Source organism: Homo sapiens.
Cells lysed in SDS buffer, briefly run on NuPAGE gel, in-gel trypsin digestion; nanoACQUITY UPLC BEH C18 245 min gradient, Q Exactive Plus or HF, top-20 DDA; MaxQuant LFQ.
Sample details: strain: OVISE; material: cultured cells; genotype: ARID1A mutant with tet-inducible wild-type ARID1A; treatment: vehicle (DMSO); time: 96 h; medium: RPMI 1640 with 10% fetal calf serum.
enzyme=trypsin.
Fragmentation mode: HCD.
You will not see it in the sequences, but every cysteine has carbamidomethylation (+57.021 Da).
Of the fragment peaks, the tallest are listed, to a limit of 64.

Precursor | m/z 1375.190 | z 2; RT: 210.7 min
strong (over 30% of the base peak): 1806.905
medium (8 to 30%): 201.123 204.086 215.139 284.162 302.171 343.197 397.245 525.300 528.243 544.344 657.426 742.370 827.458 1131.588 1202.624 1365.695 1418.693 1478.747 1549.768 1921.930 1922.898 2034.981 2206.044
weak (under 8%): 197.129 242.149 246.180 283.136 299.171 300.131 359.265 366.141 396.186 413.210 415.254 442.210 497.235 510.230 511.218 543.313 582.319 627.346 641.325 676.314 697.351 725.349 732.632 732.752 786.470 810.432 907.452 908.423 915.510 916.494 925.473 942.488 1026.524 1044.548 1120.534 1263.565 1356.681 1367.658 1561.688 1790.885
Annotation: y2 at 246.180, y3 at 359.265, y5 at 544.344, y6 at 657.426, y7 at 786.470, y8 at 915.510, y9 at 1044.548, y10 at 1131.588, y11 at 1202.624, y12 at 1365.695, y13 at 1478.747, y16 at 1806.905, y17 at 1921.930, y18 at 2034.981, y20 at 2206.044, b2 at 201.123, b3 at 302.171, b4 at 415.254, b5 at 543.313, b8 at 827.458, b9 at 942.488, b3-H2O at 284.162, b4-H2O at 397.245, b5-H2O at 525.300, b6-H2O at 582.319, b7-NH3 at 697.351, b8-NH3 at 810.432, b9-NH3 at 925.473, internal TL-H2O at 197.129, internal TL at 215.139, internal LQ at 242.149, internal LQG at 299.171, internal QGN at 300.131, internal TLQ at 343.197, internal LQGN at 413.210, internal PCAL at 442.210, internal PCALYA at 676.314
Possible sequences:
#1 TVTLQGNLDPCALYASEEEIGQLVK as its M+1 isotope	highly likely
Calculated mass: 2747.3688 Da
Protein's organism: Homo sapiens
Observed mass: 2748.365 Da (M+1 peak)